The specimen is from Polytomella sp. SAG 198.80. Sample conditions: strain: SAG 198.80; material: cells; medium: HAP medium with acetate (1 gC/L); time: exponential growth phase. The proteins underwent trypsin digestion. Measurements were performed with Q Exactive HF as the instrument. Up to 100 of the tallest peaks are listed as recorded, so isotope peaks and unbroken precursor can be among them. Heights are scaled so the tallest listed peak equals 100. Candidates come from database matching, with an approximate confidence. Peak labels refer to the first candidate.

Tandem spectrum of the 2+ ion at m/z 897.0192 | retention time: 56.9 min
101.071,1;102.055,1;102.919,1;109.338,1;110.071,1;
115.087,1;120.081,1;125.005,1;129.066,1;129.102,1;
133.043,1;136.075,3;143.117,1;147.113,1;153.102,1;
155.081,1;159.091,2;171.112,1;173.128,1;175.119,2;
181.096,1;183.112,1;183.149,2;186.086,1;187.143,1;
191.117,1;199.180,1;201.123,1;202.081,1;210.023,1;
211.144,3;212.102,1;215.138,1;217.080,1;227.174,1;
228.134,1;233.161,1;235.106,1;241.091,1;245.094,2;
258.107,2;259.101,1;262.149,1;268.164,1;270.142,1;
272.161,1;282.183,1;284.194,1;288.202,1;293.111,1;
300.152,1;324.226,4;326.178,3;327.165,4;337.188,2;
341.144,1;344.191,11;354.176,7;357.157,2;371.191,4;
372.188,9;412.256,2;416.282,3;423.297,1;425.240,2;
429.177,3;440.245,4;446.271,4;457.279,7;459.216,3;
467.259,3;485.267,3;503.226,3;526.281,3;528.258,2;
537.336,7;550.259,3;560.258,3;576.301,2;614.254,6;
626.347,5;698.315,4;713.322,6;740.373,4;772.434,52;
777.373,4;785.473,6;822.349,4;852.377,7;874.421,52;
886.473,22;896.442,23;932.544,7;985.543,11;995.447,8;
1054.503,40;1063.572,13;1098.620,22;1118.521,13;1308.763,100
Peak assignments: 129.102 y1-H2O, 133.043 C(cam) immonium, 143.117 internal GL-CO, 147.113 y1, 171.112 internal GL, 183.149 internal LP-CO, 199.180 internal LL-CO, 202.081 b3, 211.144 internal LP, 212.102 internal NP, 227.174 internal LL, 241.091 b4-H2O, 259.101 b4, 284.194 internal GLL, 324.226 internal LLP, 344.191 a5, 354.176 b5-H2O, 357.157 internal PC(cam)V, 372.188 b5, 416.282 y4, 467.259 b6-H2O, 485.267 b6, 537.336 internal PLLVN, 772.434 y7, 886.473 y8, 985.543 y9, 1098.620 y10, 1308.763 y12
Likeliest peptide: GGSGLLPLLVNPC(cam)VGLVK (very likely)
PTMs: carbamidomethylation on C13
Molecular formula: C81H141N21O22S
Monoisotopic mass: 1792.0281 Da
Matched intensity: 48%
Cleavages seen: 10 of 17
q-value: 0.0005
Observed mass: 1792.024 Da